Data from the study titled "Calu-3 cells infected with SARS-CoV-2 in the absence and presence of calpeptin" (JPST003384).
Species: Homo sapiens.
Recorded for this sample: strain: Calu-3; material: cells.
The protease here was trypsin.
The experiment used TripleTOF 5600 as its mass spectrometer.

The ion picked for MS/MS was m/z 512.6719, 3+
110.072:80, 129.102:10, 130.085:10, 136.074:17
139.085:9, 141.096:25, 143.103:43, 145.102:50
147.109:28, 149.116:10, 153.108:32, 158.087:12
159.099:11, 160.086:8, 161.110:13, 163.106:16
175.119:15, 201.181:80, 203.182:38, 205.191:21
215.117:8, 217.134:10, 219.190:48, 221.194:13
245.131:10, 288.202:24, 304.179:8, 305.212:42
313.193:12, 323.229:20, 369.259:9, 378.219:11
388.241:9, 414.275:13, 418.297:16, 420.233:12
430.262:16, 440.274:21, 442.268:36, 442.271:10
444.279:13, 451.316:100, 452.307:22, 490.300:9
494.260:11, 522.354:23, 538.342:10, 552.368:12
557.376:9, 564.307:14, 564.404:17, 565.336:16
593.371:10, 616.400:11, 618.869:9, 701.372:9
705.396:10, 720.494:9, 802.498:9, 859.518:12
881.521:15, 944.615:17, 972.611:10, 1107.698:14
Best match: (+304.21)-IRGIDIIK(+304.21)
Confidence: tentative
Lower-ranked matches: (+304.21)-RIVEGILK(+304.21), speculative; (+304.21)-RRNQLIK(+304.21), speculative
Measured neutral mass: 1534.994 Da
Fragment ions (best match): 305.212 intact tag | 388.241 y4-NH3++ | 418.297 b1 | 430.262 b5++ | 451.316 y1 | 557.376 b2-NH3 | 564.404 y2 | 859.518 b5 | 944.615 y6-H2O | 972.611 b6